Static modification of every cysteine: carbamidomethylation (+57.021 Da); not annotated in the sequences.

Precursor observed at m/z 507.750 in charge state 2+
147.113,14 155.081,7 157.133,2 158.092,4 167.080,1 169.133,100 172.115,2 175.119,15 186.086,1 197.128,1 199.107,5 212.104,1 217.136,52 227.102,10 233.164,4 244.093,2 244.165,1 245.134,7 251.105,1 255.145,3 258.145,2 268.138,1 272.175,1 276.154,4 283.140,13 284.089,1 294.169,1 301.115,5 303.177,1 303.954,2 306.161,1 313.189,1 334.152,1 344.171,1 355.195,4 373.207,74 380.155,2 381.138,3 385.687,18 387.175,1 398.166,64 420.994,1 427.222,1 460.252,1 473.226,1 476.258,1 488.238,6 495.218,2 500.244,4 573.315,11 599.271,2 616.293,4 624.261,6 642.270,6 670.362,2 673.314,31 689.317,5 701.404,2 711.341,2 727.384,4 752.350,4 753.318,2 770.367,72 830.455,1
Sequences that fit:
1. LMPGQDPEK - 0.99
PTMs: none
Taxon: Homo sapiens
Fragment annotation: 373.21 = y3+ | 770.37 = y7+ | 398.17 = int PGQD | 217.14 = a2+ | 673.31 = y6+ | 385.69 = y7++ | 147.11 = y1+ | 283.14 = int PGQ | 227.10 = int PE | 245.13 = b2+ | 155.08 = int PG | 624.26 = int PGQDPE | 488.24 = y4+ | 199.11 = int PE-CO | 301.12 = int GQD | 276.15 = y2+ | 752.35 = y7-H2O+ | 158.09 = int GQ-CO | 355.20 = y3-H2O+ | 616.29 = y5+ | 599.27 = y5-NH3+ | 495.22 = int PGQDP | 258.15 = y2-H2O+ | 244.09 = int QD | 186.09 = int GQ

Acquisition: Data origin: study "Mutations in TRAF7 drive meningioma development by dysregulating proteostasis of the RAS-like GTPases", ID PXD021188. The sample analysed here came from Homo sapiens. The sample: material: primary meningeal cells; extract: tryptic digest, total proteome. Protease for the digest: trypsin. The instrument in this experiment was Q Exactive HF.